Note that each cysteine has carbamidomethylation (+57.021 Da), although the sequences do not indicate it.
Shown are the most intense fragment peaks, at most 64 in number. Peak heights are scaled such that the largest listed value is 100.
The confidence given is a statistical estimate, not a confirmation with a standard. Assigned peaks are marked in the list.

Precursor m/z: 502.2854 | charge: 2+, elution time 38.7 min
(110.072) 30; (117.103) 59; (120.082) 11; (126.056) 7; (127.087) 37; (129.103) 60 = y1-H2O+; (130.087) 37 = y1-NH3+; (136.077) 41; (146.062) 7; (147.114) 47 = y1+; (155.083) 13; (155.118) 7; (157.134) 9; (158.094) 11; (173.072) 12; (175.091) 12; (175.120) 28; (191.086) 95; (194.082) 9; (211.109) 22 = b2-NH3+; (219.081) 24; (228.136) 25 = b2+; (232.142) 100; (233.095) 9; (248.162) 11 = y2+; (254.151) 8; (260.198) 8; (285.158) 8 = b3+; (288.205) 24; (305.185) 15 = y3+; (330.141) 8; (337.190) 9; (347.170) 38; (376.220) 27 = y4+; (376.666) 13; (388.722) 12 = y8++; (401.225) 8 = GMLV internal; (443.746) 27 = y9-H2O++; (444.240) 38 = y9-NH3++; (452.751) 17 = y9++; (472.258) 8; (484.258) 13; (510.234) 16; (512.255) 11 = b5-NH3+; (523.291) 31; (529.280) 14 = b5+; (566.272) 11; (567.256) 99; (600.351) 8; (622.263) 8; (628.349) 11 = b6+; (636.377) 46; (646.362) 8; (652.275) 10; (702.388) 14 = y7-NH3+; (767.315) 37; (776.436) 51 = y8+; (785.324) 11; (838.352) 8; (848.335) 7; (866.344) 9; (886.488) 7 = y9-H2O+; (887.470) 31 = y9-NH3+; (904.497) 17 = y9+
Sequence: VQGMLVAGTK - medium
Neutral mass: 1002.556 Da

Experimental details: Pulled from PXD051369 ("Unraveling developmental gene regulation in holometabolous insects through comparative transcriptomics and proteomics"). The analysed material came from Bombyx mori. Digest: trypsin. The peptide ions were fragmented by HCD; the mass spectrometer was Orbitrap Exploris 480.